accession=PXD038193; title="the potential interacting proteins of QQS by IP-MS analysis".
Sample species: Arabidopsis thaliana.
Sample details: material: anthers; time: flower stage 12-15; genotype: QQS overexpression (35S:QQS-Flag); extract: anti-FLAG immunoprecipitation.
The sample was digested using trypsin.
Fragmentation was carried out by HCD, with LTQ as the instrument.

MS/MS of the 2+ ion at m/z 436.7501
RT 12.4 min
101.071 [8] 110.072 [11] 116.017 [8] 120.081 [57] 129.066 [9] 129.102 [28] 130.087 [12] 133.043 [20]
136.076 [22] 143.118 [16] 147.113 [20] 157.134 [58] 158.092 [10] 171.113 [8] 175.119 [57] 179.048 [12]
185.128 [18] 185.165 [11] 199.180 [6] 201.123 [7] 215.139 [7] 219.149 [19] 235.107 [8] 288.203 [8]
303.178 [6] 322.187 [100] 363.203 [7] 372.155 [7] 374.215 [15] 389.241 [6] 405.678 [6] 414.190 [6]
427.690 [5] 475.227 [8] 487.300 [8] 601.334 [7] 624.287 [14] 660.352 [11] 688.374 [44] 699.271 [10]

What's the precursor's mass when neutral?
Mass (neutral) 871.486 Da, computed as (m/z − 1.00728) × 2.

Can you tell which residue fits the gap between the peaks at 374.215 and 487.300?
Between the peaks lies a gap of 113.085, matching leucine or isoleucine (L/I), for which the residue mass is 113.084.

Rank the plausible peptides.
ALSNLAQR
Confidence: confident
Close rivals: -

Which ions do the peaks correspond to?
101.07,imm(Q)
157.13,a2
158.09,y1-NH3
175.12,y1
185.13,b2
303.18,y2
374.22,y3
487.30,y4
688.37,y6